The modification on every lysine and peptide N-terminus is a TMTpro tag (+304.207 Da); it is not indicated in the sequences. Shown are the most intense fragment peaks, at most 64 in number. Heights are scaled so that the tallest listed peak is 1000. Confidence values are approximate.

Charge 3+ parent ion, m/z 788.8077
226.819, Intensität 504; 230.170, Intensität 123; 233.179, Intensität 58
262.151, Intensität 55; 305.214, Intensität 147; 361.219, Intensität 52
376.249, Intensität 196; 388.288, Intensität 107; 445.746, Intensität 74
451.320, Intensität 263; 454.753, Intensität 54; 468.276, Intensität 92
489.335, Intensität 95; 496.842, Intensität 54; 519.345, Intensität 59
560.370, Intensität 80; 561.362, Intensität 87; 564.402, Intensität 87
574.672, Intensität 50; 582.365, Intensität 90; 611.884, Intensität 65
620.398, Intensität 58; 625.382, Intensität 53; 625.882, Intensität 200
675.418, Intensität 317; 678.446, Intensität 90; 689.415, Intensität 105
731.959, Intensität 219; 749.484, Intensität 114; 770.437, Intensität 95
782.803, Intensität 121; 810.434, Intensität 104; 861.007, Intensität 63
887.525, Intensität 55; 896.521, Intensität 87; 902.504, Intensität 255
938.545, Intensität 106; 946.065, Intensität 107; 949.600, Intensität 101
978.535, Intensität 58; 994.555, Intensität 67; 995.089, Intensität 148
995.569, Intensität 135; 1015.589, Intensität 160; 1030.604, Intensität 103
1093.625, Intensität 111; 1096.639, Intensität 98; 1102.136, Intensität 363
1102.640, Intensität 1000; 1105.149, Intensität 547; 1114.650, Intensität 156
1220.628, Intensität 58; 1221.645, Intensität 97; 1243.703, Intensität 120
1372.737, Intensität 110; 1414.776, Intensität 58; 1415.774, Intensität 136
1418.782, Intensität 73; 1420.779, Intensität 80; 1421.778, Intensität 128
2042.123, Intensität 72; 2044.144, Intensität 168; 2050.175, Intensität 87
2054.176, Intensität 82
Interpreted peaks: 262.151 y2 +SR, 361.219 y3 +V, 902.504 y9, 1015.589 y10 +L, 1114.650 y11 +V, 1243.703 y12 +E, 1372.737 y13 +E, 938.545 y15²⁺ +AK, 995.089 y16²⁺ +L, 376.249 b1 +A, 489.335 b2 +L, 560.370 b3 +A, 496.842 b4²⁺ +K, 561.362 b5²⁺ +E, 625.882 b6²⁺ +E, 675.418 b7²⁺ +V, 731.959 b8²⁺ +L, 861.007 b11²⁺ +GNS, 896.521 b12²⁺ +A, 946.065 b13²⁺ +V, 1096.639 y11-H2O, 887.525 b12-H2O²⁺, 782.803 parent-H2O³⁺, 305.214 tag ion
Putative peptide: ALAKEEVLGNSAVIVSR 99%
Mass error: -0.9 ppm
Share of listed intensity explained: 35%
Protein match: Uncharacterized protein (Bd0192, Q6MRA0)

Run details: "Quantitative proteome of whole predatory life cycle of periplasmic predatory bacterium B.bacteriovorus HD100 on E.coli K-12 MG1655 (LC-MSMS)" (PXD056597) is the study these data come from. In terms of species, the sample is from Bdellovibrio bacteriovorus HD100. Cleaved with trypsin. MS used: Orbitrap Fusion Lumos.